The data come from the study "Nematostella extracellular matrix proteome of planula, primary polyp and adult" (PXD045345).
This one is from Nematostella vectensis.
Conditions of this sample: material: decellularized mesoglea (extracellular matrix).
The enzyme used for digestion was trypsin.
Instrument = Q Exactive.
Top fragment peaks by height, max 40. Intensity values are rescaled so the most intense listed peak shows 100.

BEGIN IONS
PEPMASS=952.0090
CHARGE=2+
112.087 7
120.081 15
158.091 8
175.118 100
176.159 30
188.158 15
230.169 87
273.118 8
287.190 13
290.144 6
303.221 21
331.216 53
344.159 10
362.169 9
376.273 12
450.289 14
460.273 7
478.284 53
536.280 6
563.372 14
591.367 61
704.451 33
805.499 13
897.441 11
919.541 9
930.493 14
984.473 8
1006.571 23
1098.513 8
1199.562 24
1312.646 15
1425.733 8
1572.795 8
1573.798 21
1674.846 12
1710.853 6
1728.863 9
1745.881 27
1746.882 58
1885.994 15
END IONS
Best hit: [+229.1629]-TFLITNSPYTFVDR
Reliability: 0.99
Mods: a TMT 6/10/11-plex tag on the N-terminus | Formula: C86[13C]4H136N19[15N]O25 | Theoretical neutral mass: 1902.0090 Da | Intensity explained: 73% | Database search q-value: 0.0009 | Protein's organism: Nematostella vectensis | Observed mass: 1902.003 Da | Order taken from the database: P8-T10, F11-V12
Annotated peaks: immonium R-NH3 112.087, immonium F 120.081, y1-NH3 158.091, y1 175.118, whole tag 230.169, y2-NH3 273.118, y2 290.144, a1 303.221, b1 331.216, int. PYT-H2O 344.159, int. PYT 362.169, a2 450.289, b2-H2O 460.273, b2 478.284, y4 536.280, a3 563.372, b3 591.367, b4 704.451, b5 805.499, y7 897.441, b6 919.541, y8 984.473, b7 1006.571, y9 1098.513, y10 1199.562, y11 1312.646, y12 1425.733, y13 1572.795